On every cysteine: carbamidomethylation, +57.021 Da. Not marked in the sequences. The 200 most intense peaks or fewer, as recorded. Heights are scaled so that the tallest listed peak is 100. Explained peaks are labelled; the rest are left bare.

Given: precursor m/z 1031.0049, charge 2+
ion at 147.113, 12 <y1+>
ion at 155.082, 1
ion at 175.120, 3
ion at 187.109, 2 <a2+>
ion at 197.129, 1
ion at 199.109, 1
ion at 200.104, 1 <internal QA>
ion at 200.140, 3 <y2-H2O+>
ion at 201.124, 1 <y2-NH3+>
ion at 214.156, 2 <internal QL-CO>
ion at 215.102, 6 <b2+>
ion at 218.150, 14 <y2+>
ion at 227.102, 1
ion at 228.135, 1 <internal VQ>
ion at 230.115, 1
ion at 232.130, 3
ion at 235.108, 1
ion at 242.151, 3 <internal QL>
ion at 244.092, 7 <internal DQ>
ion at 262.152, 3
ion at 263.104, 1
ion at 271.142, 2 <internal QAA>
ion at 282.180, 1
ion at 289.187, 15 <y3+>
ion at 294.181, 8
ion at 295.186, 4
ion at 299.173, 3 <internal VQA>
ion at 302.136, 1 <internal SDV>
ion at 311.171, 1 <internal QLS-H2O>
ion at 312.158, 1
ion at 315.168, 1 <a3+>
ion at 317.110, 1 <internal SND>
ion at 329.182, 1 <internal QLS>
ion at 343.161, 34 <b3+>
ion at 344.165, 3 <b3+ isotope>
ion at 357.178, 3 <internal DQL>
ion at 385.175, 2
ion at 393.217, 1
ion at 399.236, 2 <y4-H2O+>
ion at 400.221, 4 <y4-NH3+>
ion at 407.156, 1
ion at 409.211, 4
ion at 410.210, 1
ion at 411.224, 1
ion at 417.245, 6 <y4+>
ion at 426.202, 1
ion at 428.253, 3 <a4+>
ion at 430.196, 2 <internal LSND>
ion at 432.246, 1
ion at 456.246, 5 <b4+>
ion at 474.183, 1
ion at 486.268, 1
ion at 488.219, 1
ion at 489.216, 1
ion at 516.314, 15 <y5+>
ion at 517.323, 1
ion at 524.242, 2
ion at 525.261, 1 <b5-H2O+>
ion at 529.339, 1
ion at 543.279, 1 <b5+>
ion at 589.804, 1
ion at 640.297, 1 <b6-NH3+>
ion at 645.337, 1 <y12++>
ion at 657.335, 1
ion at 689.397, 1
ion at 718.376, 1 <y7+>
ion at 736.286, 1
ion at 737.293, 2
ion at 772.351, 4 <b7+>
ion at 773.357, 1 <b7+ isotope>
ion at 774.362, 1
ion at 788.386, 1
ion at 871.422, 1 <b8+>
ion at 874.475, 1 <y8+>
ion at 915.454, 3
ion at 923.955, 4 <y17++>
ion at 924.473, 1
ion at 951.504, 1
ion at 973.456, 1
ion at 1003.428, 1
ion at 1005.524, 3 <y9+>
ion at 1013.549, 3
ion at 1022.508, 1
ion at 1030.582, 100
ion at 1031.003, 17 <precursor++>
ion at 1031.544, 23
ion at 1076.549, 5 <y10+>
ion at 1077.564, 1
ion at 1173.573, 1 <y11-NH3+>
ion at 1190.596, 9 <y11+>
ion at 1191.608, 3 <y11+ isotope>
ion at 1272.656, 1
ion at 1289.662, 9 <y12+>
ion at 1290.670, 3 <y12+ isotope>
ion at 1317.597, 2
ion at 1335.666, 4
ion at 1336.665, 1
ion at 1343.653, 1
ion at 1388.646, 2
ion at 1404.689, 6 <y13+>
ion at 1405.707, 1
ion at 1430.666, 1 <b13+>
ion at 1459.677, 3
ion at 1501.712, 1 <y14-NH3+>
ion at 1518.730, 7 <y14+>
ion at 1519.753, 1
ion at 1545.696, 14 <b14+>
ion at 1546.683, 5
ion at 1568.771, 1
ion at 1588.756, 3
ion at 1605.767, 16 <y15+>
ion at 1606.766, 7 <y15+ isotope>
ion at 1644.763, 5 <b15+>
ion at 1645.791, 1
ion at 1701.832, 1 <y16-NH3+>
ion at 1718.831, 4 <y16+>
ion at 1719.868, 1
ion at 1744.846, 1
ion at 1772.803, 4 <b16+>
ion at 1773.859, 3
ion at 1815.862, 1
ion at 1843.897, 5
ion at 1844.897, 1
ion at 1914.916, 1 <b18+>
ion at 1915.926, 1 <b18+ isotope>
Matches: {"VDQLSNDVNAMRSDVQAAK": "99%"}
Modifications: none
Molecular formula: C83H141N27O32S
Share of listed intensity explained: 55%
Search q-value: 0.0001
Taxon: Escherichia coli

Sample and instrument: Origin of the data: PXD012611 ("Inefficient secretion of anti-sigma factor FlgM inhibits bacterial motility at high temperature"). Source species: Escherichia coli. Sample details: run type: fraction series; material: cells; pool: peptides of all growth temperatures (37°C and 42°C); extract: high pH reversed-phase peptide fraction. Digestion: trypsin. The peptides were measured on Q Exactive.